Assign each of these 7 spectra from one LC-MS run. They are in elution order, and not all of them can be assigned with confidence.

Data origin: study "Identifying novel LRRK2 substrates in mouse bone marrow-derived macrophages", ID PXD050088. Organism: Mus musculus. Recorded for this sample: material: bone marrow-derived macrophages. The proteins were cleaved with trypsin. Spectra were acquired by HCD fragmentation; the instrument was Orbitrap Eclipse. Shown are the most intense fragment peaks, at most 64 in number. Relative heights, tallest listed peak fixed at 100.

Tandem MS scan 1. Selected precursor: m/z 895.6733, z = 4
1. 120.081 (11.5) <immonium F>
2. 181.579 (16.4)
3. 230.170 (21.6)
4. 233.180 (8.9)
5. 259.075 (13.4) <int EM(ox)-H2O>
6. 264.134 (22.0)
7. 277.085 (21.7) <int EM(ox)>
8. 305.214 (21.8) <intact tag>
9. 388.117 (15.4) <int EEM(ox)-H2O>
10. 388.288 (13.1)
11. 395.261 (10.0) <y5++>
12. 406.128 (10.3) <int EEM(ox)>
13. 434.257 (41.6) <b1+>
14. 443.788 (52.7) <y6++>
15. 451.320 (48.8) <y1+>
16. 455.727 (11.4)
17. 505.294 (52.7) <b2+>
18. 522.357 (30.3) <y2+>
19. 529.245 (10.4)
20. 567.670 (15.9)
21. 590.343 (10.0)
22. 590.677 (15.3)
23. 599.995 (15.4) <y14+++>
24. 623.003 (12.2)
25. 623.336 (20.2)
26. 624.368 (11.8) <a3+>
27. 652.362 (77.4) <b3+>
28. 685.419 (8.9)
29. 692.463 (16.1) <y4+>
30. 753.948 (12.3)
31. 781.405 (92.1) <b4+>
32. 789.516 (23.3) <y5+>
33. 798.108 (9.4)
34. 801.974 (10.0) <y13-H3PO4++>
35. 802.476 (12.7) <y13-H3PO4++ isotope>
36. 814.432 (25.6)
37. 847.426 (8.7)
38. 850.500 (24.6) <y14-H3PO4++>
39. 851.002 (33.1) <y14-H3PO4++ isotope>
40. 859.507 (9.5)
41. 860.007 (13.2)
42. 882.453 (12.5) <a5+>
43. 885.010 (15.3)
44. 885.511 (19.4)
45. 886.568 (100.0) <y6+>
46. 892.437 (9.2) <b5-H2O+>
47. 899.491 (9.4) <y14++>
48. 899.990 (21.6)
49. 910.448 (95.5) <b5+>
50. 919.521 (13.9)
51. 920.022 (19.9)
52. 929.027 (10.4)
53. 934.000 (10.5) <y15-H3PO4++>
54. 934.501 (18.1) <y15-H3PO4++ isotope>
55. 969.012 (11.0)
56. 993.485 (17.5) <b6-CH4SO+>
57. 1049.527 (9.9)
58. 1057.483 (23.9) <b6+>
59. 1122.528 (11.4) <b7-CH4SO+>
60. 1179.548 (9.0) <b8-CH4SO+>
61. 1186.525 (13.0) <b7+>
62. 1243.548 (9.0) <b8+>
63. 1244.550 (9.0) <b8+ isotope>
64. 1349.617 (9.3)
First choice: (tmtpro)-EAFEEM(ox)EGTSPSS(ph)PPHSVARS(ph)PPGLAK(tmtpro) (likely); else (tmtpro)-EAFEEM(ox)EGTSPSS(ph)PPHS(ph)VARSPPGLAK(tmtpro) (long shot); else (tmtpro)-EAFEEM(ox)EGTS(ph)PSSPPHSVARS(ph)PPGLAK(tmtpro) (long shot)
Organism: Mus musculus

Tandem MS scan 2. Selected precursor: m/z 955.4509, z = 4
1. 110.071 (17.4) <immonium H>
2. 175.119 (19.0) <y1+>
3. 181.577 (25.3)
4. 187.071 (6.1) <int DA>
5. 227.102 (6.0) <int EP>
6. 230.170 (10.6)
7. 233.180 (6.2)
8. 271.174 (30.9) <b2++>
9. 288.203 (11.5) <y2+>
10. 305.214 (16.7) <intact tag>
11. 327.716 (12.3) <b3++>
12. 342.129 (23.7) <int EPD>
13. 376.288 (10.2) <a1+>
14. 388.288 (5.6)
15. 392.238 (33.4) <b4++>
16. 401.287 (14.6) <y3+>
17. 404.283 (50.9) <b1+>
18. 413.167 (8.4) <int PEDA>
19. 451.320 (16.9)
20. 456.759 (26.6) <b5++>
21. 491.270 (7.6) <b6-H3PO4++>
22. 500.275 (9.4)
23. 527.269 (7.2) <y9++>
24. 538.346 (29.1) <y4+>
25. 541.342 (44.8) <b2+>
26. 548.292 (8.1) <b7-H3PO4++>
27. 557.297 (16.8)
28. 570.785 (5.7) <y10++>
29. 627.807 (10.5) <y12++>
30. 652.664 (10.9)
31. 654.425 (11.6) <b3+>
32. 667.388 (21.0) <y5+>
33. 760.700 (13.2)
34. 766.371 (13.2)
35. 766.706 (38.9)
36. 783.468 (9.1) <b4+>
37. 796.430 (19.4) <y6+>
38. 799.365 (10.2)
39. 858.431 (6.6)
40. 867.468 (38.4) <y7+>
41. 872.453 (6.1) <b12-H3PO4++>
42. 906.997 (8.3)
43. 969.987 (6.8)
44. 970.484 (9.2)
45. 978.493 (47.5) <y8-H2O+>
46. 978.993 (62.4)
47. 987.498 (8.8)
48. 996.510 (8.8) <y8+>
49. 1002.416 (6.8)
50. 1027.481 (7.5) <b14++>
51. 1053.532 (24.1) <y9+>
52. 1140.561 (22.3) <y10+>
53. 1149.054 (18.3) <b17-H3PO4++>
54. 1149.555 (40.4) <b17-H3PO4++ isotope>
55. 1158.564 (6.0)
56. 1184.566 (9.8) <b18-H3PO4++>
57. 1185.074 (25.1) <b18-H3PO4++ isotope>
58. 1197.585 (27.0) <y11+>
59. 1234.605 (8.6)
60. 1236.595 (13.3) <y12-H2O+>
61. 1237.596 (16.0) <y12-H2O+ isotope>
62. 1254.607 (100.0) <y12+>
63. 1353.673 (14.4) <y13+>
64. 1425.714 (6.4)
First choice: (tmtpro)-VHLEES(ph)NLSYREPDPEDAVGGSGEAEEHLIR (toss-up); else (tmtpro)-VHLEESNLS(ph)YREPDPEDAVGGSGEAEEHLIR (toss-up)
Organism: Mus musculus

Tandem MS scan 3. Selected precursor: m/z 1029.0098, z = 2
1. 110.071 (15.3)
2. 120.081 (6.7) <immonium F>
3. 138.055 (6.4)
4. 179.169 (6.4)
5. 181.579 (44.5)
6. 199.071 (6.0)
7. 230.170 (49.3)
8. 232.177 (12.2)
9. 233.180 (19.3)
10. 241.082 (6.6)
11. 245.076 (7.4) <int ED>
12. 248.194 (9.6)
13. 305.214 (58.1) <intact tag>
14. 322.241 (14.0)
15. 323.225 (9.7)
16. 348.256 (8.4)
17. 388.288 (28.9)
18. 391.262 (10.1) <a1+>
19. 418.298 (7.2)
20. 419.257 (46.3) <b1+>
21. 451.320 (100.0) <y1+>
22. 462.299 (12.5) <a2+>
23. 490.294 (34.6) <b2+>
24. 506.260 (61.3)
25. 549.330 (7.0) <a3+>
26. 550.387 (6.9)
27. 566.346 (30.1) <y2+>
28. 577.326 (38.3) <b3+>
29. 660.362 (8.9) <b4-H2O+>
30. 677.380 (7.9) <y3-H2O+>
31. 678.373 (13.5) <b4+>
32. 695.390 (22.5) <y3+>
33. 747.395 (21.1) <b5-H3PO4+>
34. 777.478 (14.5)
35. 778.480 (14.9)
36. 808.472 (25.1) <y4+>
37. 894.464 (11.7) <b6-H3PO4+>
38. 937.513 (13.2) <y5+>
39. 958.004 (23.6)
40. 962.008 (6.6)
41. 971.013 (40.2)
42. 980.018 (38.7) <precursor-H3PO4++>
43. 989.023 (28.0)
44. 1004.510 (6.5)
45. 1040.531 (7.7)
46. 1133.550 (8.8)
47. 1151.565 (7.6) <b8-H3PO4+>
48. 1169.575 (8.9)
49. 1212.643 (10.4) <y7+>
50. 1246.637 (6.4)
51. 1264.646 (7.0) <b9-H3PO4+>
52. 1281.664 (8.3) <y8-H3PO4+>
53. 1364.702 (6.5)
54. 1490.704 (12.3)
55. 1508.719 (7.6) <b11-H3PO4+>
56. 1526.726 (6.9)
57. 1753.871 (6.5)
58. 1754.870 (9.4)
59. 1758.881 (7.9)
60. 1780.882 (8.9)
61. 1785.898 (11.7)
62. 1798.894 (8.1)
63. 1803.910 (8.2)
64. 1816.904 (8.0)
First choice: (tmtpro)-NASTS(ph)FQELEDK(tmtpro) (near certain)
Mods: a TMTpro tag on the N-terminus, phosphorylation on S5 and a TMTpro tag on K12
Formula: C73[13C]14H140N17[15N]4O33P
Error: +1.9 ppm
Matched intensity: 49%
Organism: Mus musculus
Stretches of unproven order: F6-Q7

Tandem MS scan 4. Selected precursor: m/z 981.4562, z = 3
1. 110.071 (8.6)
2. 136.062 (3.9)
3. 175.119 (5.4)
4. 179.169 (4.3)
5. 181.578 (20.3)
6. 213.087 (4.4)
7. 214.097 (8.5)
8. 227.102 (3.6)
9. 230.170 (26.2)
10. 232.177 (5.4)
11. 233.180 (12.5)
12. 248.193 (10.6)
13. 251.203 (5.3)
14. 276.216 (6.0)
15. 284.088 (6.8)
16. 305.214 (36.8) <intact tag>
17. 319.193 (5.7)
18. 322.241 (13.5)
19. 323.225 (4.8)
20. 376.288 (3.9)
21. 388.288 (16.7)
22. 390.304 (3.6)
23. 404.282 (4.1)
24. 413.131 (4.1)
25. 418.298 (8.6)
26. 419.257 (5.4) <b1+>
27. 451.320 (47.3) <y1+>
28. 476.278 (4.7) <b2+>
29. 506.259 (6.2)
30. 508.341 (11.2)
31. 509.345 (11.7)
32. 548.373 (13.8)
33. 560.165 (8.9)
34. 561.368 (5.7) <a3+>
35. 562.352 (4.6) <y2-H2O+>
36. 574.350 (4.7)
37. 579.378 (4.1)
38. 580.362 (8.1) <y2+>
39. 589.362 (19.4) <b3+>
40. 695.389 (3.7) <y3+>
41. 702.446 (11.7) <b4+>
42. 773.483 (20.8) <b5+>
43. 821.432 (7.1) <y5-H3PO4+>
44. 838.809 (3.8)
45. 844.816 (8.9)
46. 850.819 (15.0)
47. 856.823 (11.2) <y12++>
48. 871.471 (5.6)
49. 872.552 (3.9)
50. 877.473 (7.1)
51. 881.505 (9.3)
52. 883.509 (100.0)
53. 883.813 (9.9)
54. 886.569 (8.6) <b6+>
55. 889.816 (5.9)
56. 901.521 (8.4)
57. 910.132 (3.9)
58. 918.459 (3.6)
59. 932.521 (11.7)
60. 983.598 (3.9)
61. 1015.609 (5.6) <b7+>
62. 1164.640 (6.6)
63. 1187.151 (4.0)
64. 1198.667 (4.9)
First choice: (tmtpro)-NGILAIEGTGSDVDDDM(ox)S(ph)GDEK(tmtpro) (likely); else (tmtpro)-NGILAIEGT(ph)GSDVDDDM(ox)SGDEK(tmtpro) (long shot); else (tmtpro)-NGILAIEGTGS(ph)DVDDDM(ox)SGDEK(tmtpro) (long shot)
Organism: Mus musculus

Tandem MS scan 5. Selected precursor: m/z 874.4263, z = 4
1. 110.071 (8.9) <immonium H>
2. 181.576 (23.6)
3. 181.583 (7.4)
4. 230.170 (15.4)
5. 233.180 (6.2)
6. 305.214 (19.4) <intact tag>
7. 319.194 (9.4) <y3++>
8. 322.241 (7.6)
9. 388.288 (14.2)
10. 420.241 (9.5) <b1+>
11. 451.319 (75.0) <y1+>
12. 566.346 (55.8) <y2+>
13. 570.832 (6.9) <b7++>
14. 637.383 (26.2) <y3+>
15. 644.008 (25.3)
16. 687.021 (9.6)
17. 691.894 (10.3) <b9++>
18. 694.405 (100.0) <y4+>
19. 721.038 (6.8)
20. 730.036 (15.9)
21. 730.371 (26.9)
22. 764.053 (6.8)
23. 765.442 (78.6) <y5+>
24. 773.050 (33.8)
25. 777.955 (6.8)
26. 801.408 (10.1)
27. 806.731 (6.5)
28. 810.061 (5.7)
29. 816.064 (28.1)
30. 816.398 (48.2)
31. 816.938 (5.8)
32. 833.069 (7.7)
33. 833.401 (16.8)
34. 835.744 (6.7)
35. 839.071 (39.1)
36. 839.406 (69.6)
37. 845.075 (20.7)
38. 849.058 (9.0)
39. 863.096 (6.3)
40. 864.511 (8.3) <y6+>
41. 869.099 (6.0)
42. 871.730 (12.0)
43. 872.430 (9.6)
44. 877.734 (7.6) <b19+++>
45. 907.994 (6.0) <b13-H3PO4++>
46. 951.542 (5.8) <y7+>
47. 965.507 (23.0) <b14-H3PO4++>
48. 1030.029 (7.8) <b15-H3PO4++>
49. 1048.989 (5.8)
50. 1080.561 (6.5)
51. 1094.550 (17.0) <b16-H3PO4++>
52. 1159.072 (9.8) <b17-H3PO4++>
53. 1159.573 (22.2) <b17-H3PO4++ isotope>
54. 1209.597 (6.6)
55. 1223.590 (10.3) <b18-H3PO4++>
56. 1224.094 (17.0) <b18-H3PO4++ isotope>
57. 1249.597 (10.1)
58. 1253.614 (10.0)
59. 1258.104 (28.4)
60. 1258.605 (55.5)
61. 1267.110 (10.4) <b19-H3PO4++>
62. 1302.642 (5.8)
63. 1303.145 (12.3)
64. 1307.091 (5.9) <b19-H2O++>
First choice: (tmtpro)-DRHSALRLES(ph)LYSDEEEESVAGADK(tmtpro) (toss-up); else (tmtpro)-DRHSALRLESLYS(ph)DEEEESVAGADK(tmtpro) (long shot)
Organism: Mus musculus

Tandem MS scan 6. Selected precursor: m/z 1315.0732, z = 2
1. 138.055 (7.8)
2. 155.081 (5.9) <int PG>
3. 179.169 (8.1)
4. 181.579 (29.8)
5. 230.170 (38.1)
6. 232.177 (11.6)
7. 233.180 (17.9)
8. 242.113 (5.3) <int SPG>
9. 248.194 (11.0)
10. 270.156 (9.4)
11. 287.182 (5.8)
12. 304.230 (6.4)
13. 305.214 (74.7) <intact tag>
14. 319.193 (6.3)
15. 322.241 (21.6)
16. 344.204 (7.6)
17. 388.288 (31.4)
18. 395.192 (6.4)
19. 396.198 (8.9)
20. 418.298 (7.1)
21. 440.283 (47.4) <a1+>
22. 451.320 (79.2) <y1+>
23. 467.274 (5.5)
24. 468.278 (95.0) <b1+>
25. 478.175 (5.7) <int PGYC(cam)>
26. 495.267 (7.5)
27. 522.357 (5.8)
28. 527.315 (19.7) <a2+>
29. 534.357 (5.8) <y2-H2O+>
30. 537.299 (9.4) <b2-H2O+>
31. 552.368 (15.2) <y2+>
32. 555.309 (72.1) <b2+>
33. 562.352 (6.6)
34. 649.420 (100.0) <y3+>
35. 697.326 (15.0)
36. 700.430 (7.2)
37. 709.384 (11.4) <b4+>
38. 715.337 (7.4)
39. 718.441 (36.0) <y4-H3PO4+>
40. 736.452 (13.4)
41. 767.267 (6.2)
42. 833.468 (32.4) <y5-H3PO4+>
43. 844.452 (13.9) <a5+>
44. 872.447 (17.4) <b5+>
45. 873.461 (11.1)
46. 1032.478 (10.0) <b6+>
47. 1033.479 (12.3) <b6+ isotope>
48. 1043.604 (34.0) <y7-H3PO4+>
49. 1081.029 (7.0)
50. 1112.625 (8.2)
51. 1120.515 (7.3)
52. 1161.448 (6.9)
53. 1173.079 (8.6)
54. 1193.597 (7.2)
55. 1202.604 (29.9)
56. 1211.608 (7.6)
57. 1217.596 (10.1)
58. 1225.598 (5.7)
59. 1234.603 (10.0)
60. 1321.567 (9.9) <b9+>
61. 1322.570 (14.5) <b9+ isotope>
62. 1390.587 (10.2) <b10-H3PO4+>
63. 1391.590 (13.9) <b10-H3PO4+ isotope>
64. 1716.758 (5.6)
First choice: (tmtpro)-YSPGYC(cam)SSDS(ph)PLDS(ph)PTK(tmtpro) (very likely)
Mods: a TMTpro tag on the N-terminus, carbamidomethylation on C6, phosphorylation on S10, phosphorylation on S14 and a TMTpro tag on K17
Formula: C95[13C]14H169N21[15N]4O43P2S
Error: -1.3 ppm
Matched intensity: 63%
Organism: Mus musculus
Stretches of unproven order: P3-G4, S7-D9, S10-S14

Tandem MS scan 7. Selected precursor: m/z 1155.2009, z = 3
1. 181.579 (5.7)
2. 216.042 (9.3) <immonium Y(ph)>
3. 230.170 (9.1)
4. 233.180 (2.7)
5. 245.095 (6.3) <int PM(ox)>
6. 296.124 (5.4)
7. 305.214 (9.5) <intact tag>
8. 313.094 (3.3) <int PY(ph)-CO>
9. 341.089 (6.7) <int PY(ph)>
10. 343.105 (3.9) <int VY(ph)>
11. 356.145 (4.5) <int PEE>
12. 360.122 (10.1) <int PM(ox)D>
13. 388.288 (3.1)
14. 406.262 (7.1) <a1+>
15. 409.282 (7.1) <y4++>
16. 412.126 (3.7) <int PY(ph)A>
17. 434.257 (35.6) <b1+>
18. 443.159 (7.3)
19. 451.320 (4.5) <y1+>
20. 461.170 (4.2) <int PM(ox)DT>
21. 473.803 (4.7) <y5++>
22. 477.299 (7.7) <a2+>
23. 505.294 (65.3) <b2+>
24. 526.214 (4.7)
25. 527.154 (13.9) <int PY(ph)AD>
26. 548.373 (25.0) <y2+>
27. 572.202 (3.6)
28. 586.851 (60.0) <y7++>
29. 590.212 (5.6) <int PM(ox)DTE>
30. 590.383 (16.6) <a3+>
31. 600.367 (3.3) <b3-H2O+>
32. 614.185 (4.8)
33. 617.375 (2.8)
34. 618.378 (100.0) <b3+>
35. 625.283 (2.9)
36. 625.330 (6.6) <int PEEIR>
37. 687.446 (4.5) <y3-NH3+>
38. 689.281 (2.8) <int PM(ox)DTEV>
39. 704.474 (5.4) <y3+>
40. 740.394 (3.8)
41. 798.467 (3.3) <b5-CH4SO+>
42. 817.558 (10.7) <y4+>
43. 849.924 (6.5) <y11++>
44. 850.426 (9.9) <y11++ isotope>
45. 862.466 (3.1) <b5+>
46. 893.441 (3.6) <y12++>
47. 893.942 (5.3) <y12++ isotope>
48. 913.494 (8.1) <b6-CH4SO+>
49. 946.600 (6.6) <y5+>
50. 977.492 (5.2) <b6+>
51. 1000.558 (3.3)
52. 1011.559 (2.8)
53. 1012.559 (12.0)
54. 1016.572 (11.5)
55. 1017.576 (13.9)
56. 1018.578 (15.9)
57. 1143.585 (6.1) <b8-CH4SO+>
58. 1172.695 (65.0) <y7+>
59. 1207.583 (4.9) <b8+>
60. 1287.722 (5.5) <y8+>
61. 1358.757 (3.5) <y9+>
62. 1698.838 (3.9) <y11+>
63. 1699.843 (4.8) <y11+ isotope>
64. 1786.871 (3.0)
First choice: (tmtpro)-EALPM(ox)DTEVY(ph)ESPY(ph)ADPEEIRPK(tmtpro) (likely); else (tmtpro)-EALPM(ox)DTEVYES(ph)PY(ph)ADPEEIRPK(tmtpro) (long shot)
Organism: Mus musculus